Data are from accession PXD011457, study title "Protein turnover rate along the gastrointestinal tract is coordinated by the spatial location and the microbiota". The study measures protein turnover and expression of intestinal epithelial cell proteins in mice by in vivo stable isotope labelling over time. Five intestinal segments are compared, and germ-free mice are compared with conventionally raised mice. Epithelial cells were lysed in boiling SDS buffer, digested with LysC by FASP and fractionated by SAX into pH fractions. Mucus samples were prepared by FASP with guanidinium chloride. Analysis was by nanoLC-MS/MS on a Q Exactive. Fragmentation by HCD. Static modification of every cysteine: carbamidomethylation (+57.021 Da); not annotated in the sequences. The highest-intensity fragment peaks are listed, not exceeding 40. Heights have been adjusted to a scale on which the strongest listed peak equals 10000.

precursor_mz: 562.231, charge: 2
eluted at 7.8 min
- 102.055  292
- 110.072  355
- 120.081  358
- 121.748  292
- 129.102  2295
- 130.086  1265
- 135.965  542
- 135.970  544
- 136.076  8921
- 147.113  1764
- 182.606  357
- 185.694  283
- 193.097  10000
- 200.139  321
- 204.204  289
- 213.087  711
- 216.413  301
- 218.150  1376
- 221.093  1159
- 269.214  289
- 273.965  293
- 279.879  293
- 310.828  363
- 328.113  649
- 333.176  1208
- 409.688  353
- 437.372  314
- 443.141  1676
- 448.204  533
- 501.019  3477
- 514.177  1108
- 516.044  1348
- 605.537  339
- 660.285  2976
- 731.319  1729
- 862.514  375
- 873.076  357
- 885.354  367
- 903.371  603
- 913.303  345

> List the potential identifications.
GYGDAPDDDAK (prob. 99%)

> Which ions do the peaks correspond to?
147.113 y1; 218.150 y2; 333.176 y3; 448.204 y4; 660.285 y6; 731.319 y7; 903.371 y9; 221.093 b2; 129.102 y1-H2O; 130.086 y1-NH3; 200.139 y2-H2O; 885.354 y9-H2O; 193.097 a2; 213.087 int(PD); 328.113 int(PDD); 443.141 int(PDDD); 514.177 int(PDDDA); 136.076 immonium Y

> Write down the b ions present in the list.
b2.

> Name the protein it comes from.
DNA helicase B (Helb, Q6NVF4), residues 786 to 796.